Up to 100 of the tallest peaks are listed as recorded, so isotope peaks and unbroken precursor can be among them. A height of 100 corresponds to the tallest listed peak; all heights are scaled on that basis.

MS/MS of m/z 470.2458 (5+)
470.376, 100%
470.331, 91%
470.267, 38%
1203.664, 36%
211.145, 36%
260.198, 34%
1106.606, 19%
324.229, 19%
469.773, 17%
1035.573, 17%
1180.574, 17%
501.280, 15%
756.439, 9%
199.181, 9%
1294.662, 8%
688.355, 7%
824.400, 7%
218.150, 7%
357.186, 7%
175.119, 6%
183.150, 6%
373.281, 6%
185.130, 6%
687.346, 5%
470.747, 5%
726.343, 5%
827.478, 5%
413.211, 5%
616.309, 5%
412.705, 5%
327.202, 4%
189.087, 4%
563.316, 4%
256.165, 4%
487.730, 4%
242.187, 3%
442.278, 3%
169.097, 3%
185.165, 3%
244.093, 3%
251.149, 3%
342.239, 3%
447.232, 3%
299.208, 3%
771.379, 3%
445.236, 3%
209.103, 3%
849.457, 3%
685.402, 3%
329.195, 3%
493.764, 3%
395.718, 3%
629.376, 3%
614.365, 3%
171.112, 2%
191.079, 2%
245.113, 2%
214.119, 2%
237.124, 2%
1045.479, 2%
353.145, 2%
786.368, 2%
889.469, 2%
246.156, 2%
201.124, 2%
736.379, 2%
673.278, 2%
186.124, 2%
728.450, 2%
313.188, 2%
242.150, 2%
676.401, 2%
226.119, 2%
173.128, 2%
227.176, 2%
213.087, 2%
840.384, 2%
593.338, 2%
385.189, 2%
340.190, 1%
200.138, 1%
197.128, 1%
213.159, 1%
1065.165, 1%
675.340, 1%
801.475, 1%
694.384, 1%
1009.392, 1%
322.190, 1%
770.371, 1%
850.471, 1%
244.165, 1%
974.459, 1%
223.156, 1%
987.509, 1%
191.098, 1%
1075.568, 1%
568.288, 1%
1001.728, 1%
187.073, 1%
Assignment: TSLDKDAQDAVPAGAGRPEIHAK [high]
Mods: none; Precursor mass error: -0.1 ppm; Explained intensity: 15%; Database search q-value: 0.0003; Source protein: Protein translocase subunit SecA (secA, A0ABY3Z7G9); Residues: 858-880; Taxon: Streptomyces rimosus; Observed mass: 2346.193 Da; Residues whose order the peaks leave open: T1-S2, L3-D9, G14-R17, P18-H21, A22-K23
Ions assigned: 189.087 b2 | 200.138 y2-H2O | 201.124 y2-NH3 | 218.150 y2 | 226.119 PAG internal | 322.190 IHA internal | 340.190 PEI internal | 487.730 b9^2 | 593.338 y12-H2O^2 | 694.384 y6 | 736.379 y15-NH3^2 | 974.459 b9 | 1035.573 y10 | 1045.479 b10 | 1106.606 y11 | 1203.664 y12

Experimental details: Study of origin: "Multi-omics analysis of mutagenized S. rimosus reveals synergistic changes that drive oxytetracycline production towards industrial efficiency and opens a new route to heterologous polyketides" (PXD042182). Sample from Streptomyces rimosus subsp. rimosus. Sample conditions: material: cells. Proteolytic enzyme: trypsin. Instrument | Q Exactive HF. Fragments with a clear isotope pattern were recalculated as singly charged ions.